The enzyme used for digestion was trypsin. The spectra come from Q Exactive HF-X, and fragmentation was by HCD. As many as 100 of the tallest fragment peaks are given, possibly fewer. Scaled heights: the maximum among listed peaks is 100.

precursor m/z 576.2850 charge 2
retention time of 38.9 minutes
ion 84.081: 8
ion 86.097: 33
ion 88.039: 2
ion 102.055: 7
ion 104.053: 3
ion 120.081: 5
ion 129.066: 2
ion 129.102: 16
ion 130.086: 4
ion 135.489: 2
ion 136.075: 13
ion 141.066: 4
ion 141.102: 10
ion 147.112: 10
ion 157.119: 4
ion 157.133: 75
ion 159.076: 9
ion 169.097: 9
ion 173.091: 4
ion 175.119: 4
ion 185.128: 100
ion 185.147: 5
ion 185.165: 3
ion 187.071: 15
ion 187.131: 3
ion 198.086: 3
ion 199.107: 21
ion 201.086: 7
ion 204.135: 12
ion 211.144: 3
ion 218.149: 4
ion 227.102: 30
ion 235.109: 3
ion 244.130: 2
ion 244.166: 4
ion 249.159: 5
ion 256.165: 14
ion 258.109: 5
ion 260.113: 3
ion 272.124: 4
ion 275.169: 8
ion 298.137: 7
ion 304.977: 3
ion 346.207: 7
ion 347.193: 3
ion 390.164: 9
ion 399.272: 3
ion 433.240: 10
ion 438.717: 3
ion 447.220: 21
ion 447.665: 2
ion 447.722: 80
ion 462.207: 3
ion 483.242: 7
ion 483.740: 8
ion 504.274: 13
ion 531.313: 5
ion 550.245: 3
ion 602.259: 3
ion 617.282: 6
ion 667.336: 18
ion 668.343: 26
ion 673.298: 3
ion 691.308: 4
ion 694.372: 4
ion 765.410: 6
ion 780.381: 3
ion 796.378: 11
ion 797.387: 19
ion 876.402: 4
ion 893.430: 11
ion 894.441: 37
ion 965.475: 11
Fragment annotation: 147.112 -> y1 +K, 218.149 -> y2 +A, 347.193 -> y3 +E, 531.313 -> y5 +AI, 694.372 -> y6 +Y, 765.410 -> y7 +A, 894.441 -> y8 +E, 965.475 -> y9 +A, 483.242 -> y9^2, 187.071 -> b2 +GE, 258.109 -> b3 +A, 129.102 -> y1-H2O, 130.086 -> y1-NH3, 159.076 -> a2, 84.081 -> immonium K-NH3, 86.097 -> immonium L/I, 102.055 -> immonium E, 136.075 -> immonium Y, 483.740 -> y9^2 iso1
Sequence: GEAEAYAIEAK (very high, 99%)
Mods: none
Elemental formula: C50H78N12O19
Error: +4.2 ppm
Explained intensity: 25%
Observed mass: 1150.555 Da
Order not shown by the fragments: G1-E2, A7-I8